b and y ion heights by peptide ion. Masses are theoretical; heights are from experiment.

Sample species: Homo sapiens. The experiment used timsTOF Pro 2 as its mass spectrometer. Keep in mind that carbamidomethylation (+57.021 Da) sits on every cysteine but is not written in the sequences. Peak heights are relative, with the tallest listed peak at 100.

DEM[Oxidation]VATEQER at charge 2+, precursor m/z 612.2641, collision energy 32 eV
245.077  39 "b2"
392.112  48 "b3"
432.220  53 "y3"
491.181  34 "b4"
561.263  37 "y4"
562.218  39 "b5"
662.310  100 "y5"
733.348  66 "y6"
792.308  25 "b7"
832.416  36 "y7"
979.451  58 "y8"
1049.409  7 "b9"

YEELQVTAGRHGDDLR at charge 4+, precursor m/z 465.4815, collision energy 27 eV
288.203  55 "y2"
293.113  18 "b2"
403.230  52 "y3"
422.156  60 "b3"
463.234  46 "y8++"
498.752  89 "y9++"
518.257  73 "y4"
535.240  41 "b4"
549.276  100 "y10++"
575.278  36 "y5"
598.810  42 "y11++"
662.839  7 "y12++"
663.298  27 "b5"
712.337  47 "y6"

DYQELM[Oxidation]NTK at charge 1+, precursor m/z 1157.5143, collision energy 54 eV
362.203  100 "y3"
407.156  54 "b3"
509.239  25 "y4"
536.199  78 "b4"
622.323  36 "y5"
649.283  43 "b5"
751.365  71 "y6"
796.318  41 "b6"
879.424  42 "y7"
910.361  21 "b7"
1011.409  76 "b8"
1042.487  52 "y8"

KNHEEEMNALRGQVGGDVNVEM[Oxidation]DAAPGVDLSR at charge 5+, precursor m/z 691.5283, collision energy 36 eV
372.206  87 "y7++"
375.235  65 "y3"
407.725  45 "y8++"
509.247  51 "b4"
646.352  45 "y6"
743.405  54 "y7"
767.332  48 "b6"
769.362  48 "b13++"
814.442  34 "y8"
885.479  58 "y9"
898.372  31 "b7"
933.432  100 "b17++"
982.966  44 "b18++"
1000.506  43 "y10"
1039.987  58 "b19++"
1089.521  61 "b20++"
1147.541  9 "y11"

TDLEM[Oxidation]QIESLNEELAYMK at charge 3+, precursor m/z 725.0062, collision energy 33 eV
441.217  60 "y3"
442.215  51 "y7++"
459.209  52 "b4"
512.254  65 "y4"
606.244  100 "b5"
625.338  86 "y5"
734.303  44 "b6"
754.380  60 "y6"
847.387  17 "b7"
883.423  37 "y7"
976.429  7 "b8"
978.968  25 "y16++"
997.466  55 "y8"
1063.461  18 "b9"
1110.550  34 "y9"
1176.545  31 "b10"
1197.582  31 "y10"
1326.625  23 "y11"

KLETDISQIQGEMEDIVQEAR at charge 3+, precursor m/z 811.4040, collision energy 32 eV
242.186  18 "b2"
371.229  23 "b3"
375.199  79 "y3"
415.722  27 "y7++"
472.277  12 "b4"
503.257  70 "y4"
514.785  25 "b9++"
545.763  41 "y9++"
578.814  45 "b10++"
587.304  60 "b5"
602.326  100 "y5"
607.325  39 "b11++"
610.285  32 "y10++"
638.796  41 "y11++"
671.846  63 "b12++"
700.388  42 "b6"
702.825  53 "y12++"
715.410  20 "y6"
737.366  26 "b13++"
759.367  29 "y13++"
787.420  10 "b7"
801.888  80 "b14++"
830.437  57 "y7"
859.401  40 "b15++"
866.912  27 "y15++"
915.478  82 "b8"
915.943  21 "b16++"
959.479  57 "y8"
965.477  27 "b17++"
1028.562  26 "b9"
1029.507  5 "b18++"
1090.520  30 "y9"
1094.028  32 "b19++"
1096.013  12 "y19++"
1156.621  24 "b10"
1213.642  22 "b11"
1219.562  23 "y10"
1276.584  26 "y11"
1342.685  15 "b12"
1404.642  11 "y12"
1473.725  5 "b13"

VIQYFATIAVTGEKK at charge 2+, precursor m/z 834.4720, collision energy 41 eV
341.218  81 "b3"
461.272  78 "y4"
504.282  57 "b4"
562.320  96 "y5"
651.350  96 "b5"
661.388  43 "y6"
722.387  66 "b6"
732.425  100 "y7"
823.435  60 "b7"
845.509  79 "y8"
936.519  22 "b8"
946.557  46 "y9"
1017.594  57 "y10"
1106.625  84 "b10"
1164.662  60 "y11"
1327.726  12 "y12"
1455.784  11 "y13"

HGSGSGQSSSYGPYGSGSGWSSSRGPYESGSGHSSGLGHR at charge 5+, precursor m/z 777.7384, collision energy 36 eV
306.130  90 "b7++"
369.199  47 "y3"
426.173  44 "b5"
482.283  43 "y4"
518.210  74 "b11++"
539.305  73 "y5"
546.721  62 "b12++"
595.247  100 "b13++"
611.253  91 "b7"
626.337  40 "y6"
634.292  8 "y13++"
698.285  36 "b8"
713.369  38 "y7"
785.317  50 "b9"
872.349  8 "b10"
957.944  57 "y19++"
1001.460  66 "y20++"
1035.413  92 "b11"
1051.503  33 "y11"
1092.434  39 "b12"
1123.010  56 "y22++"
1166.526  27 "y23++"
1189.487  58 "b13"
1195.037  90 "y24++"
1267.064  58 "y26++"
1267.577  58 "y13"
1352.550  36 "b14"
1397.122  36 "y28++"

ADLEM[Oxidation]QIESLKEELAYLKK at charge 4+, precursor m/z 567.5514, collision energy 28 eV
388.292  39 "y3"
429.198  29 "b4"
551.355  64 "y4"
617.874  52 "y10++"
622.392  69 "y5"
661.390  53 "y11++"
702.340  37 "b12++"
704.292  72 "b6"
725.911  82 "y12++"
735.476  59 "y6"
782.453  100 "y13++"
846.483  93 "y14++"
864.519  10 "y7"
946.419  51 "b8"
993.562  43 "y8"
1033.451  61 "b9"
1121.656  44 "y9"
1234.741  85 "y10"

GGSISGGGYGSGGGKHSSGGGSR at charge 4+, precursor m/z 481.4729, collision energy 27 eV
433.215  56 "y5"
522.253  43 "y12++"
565.768  87 "y13++"
594.279  59 "y14++"
607.279  100 "y7"
675.811  80 "y15++"
704.322  72 "y16++"
744.338  49 "y8"

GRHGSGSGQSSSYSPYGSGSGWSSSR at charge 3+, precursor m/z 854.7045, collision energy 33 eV
408.210  46 "b4"
436.215  33 "y4"
499.724  62 "b11++"
543.240  35 "b12++"
565.747  43 "y11++"
614.273  100 "y12++"
624.771  67 "b13++"
657.789  49 "y13++"
668.287  85 "b14++"
679.316  52 "y6"
716.814  66 "b15++"
766.348  41 "y7"
798.345  38 "b16++"
823.369  15 "y8"
824.376  44 "b9"
826.353  51 "y16++"
826.856  42 "b17++"
869.869  52 "y17++"
870.372  63 "b18++"
898.883  47 "b19++"
910.401  37 "y9"
933.898  59 "y18++"
967.423  35 "y10"
970.910  46 "b21++"
1063.949  49 "b22++"
1107.465  34 "b23++"
1130.486  49 "y11"
1150.981  72 "b24++"
1194.497  38 "b25++"
1227.539  39 "y12"
1314.571  16 "y13"
1335.567  18 "b14"
1477.634  14 "y14"

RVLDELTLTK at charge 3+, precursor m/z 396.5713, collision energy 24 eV
361.245  50 "y3"
369.261  24 "b3"
462.292  73 "y4"
484.288  62 "b4"
575.376  24 "y5"
613.330  100 "b5"
704.419  27 "y6"
726.414  21 "b6"
819.446  18 "y7"
827.462  46 "b7"